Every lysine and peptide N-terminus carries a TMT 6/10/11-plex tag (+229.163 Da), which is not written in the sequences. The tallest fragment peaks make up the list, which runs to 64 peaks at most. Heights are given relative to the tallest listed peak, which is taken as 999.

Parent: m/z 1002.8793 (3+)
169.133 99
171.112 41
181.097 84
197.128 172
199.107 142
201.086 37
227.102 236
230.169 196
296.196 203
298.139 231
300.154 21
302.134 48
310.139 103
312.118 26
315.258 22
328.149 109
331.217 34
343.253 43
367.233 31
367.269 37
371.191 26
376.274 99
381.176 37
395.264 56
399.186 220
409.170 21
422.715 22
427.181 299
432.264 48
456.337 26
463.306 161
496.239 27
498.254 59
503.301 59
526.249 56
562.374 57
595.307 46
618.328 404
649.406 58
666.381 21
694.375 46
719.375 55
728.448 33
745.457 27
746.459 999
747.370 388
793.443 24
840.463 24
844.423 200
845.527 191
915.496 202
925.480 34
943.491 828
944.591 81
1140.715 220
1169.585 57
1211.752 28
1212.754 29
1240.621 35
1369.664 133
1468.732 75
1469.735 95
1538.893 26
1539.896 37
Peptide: TTADEPVPEAEVPTEAPVVVPSVSK
ID confidence: very high, 99%
Next best: none in contention
Calculated mass: 3005.6214 Da | Error: -1.8 ppm | Share of listed intensity explained: 94% | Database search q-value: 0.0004 | Precursor neutral mass: 3005.616 Da | Order taken from the database: P8-E9, P13-E15, P17-V18
Peak labels: [(746.459, "y5"), (943.491, "b7"), (618.328, "b4"), (747.370, "b5"), (427.181, "internal PEAE"), (227.102, "internal EP"), (298.139, "internal PEA"), (399.186, "internal PTEA"), (1140.715, "y9"), (296.196, "internal PVV"), (915.496, "a7"), (844.423, "b6"), (230.169, "whole tag"), (845.527, "y6"), (197.128, "internal PV"), (463.306, "y2"), (199.107, "internal PT"), (1369.664, "b11"), (328.149, "internal PTE"), (310.139, "internal PTE-H2O"), (169.133, "internal PV-CO"), (376.274, "y1"), (1469.735, "b12 13C"), (181.097, "internal PT-H2O"), (944.591, "y7"), (1468.732, "b12"), (503.301, "b3"), (649.406, "y4"), (1169.585, "b9"), (562.374, "y3"), (395.264, "internal PVVV"), (526.249, "internal PEAEV"), (719.375, "a5"), (432.264, "b2"), (302.134, "internal TEA"), (595.307, "internal PTEAPV"), (171.112, "internal PT-CO"), (201.086, "internal EA"), (1539.896, "y13 13C"), (1240.621, "b10"), (925.480, "b7-H2O"), (331.217, "b1"), (728.448, "y5-H2O"), (367.233, "internal APVV"), (1212.754, "y10 13C"), (1211.752, "y10"), (496.239, "internal PTEAP"), (371.191, "internal PSVS"), (1538.893, "y13"), (300.154, "internal AEV")]

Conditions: The biological material was derived from Drosophila melanogaster. Sample details: run type: fraction series; strain: w1118; material: thorax (skeletal muscle), male; mixed conditions: age 1 week and 8 weeks; fraction: 5. The digest was prepared with trypsin. The instrument was Orbitrap Fusion, and the fragmentation method was HCD.